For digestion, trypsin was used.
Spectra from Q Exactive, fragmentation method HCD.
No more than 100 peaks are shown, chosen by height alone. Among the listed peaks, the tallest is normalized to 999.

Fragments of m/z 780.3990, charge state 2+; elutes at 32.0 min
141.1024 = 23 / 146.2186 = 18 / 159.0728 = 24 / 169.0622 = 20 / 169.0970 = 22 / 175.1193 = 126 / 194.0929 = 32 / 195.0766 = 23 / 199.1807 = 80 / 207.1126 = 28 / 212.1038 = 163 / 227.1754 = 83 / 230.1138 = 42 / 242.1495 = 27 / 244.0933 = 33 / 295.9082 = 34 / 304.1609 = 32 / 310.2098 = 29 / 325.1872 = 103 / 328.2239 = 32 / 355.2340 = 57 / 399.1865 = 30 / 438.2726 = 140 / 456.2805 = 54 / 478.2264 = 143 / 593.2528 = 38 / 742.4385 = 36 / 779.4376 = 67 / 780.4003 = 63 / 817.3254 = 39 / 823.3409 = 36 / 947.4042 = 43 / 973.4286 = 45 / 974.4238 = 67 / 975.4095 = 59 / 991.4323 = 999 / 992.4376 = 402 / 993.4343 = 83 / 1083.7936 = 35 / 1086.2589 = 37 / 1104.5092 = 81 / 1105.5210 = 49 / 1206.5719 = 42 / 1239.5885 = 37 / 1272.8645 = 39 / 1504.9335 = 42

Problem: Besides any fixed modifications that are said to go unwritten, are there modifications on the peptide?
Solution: Modifications to report: none.

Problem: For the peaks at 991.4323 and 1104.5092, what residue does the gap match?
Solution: The interval measures 113.0769 and matches leucine or isoleucine (L/I), residue mass 113.0841.

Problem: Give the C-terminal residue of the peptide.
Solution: R (arginine).

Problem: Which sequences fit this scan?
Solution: LLQTIPATEDSSER
Match probability: 0.99
Other possibilities: none close

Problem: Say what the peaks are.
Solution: 175.1193 = y1 +R | 304.1609 = y2 +E | 478.2264 = y4 +SS | 593.2528 = y5 +D | 823.3409 = y7 +TE | 991.4323 = y9 +PA | 1104.5092 = y10 +I | 227.1754 = b2 +LL | 355.2340 = b3 +Q | 456.2805 = b4 +T | 973.4286 = y9-H2O | 438.2726 = b4-H2O | 199.1807 = a2 | 780.4003 = parent^2 | 141.1024 = int. PA-CO | 169.0970 = int. PA | 212.1038 = int. QT-H2O | 230.1138 = int. QT | 242.1495 = int. LQ | 399.1865 = int. PATE | 992.4376 = y9+i | 993.4343 = y9+2i | 1105.5210 = y10+i

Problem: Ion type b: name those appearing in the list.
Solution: b2, b3 and b4.

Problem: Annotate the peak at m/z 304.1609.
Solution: m/z 304.1609: y2, the last 2 residues (ER), charge 1+.

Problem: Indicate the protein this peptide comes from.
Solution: ubiquitinyl hydrolase 1 (MMYC01_207473, A0A175VXI7), residues 450 to 463.

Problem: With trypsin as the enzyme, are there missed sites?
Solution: No site was missed.